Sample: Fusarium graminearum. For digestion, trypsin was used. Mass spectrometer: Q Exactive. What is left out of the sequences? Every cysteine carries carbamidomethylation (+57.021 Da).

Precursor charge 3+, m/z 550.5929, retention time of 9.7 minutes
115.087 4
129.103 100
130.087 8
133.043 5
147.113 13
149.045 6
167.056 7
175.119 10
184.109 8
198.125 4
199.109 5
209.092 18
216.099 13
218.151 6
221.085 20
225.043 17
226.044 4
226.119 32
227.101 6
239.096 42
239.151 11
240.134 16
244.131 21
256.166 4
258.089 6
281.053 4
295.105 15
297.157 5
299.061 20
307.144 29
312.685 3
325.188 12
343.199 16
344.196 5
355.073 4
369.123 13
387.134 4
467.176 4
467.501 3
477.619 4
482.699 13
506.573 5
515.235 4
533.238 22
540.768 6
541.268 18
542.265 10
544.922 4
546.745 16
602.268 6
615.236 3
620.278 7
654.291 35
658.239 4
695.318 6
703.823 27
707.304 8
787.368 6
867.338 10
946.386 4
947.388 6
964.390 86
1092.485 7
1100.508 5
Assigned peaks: 129.103 y(1)-H2O, 964.390 y(8), 654.291 y(11)^2+, 226.119 b(2)-H2O, 307.144 y(2), 703.823 y(12)^2+, 533.238 y(4), 244.131 b(2), 541.268 b(5)-NH3, 343.199 b(3), 546.745 y(9)^2+, 369.123 int(PEC-H2O), 147.113 y(1), 216.099 int(SQ), 482.699 y(8)^2+, 325.188 b(3)-H2O, 867.338 y(7), 707.304 y(6), 130.087 y(1)-NH3, 1092.485 y(9), 620.278 y(5), 602.268 y(5)-H2O, 227.101 b(2)-NH3, 258.089 int(PC), 695.318 y(12)-NH3^2+, 1100.508 b(10)-NH3, 133.043 C(cam) immonium, 344.196 int(SQK), 387.134 int(PEC), 515.235 y(4)-H2O, 946.386 y(8)-H2O, 544.922 precursor-NH3^3+
Candidate sequences:
* DKVSQKPCSSPECK (secure, 99%)
Modifications: only the fixed ones; Precursor mass error: +1.2 ppm; Matched intensity: 66%; Bonds covered: 10 of 13; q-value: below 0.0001; Residues whose order the peaks leave open: D1-K2, S4-Q5, P11-E12